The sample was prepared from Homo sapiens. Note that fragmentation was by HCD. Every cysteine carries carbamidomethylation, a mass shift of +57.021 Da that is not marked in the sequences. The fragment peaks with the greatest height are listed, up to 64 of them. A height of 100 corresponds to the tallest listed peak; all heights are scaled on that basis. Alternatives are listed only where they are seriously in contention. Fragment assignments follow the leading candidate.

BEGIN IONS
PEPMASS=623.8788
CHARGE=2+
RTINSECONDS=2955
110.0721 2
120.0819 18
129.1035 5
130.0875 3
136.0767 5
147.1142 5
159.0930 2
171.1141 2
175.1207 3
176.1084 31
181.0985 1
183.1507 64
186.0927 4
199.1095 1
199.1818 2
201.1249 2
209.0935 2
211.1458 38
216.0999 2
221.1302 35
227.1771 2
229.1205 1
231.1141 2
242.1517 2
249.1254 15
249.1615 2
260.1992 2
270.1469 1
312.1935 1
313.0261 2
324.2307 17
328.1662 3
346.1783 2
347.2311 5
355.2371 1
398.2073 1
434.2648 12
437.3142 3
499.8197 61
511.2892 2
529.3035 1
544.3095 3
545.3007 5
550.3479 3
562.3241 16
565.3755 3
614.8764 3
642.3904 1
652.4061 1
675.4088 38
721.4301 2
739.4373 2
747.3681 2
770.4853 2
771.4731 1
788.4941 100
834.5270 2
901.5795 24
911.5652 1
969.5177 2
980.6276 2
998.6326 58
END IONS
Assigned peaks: 120.0819: immonium F; 129.1035: y1-H2O; 130.0875: y1-NH3; 147.1142: y1; 171.1141: internal-TP-CO; 181.0985: internal-TP-H2O; 183.1507: internal-PI-CO; 199.1095: internal-TP; 199.1818: internal-IL-CO; 201.1249: internal-SL; 211.1458: internal-PI; 216.0999: internal-QS; 221.1302: a2; 227.1771: internal-IL; 231.1141: b2-H2O; 242.1517: internal-LQ; 249.1254: b2; 260.1992: y2; 312.1935: internal-TPI; 324.2307: internal-PIL; 328.1662: b3-H2O; 346.1783: b3; 347.2311: y3; 355.2371: internal-LLQ; 434.2648: y4; 437.3142: internal-PILL; 499.8197: y9++; 544.3095: y5-H2O; 545.3007: y5-NH3; 550.3479: y10++; 562.3241: y5; 565.3755: internal-PILLQ; 614.8764: p-H2O++; 652.4061: internal-PILLQS; 675.4088: y6; 770.4853: y7-H2O; 771.4731: y7-NH3; 788.4941: y7; 901.5795: y8; 980.6276: y9-H2O; 998.6326: y9
Sequences that fit:
* FTPILLQSSLK: 99%
PTMs: none | Elemental formula: C59H99N13O16 | Error: +7.8 ppm | Share of listed intensity explained: 89% | Bond coverage: 10 of 10 | Residues the ladder does not order: none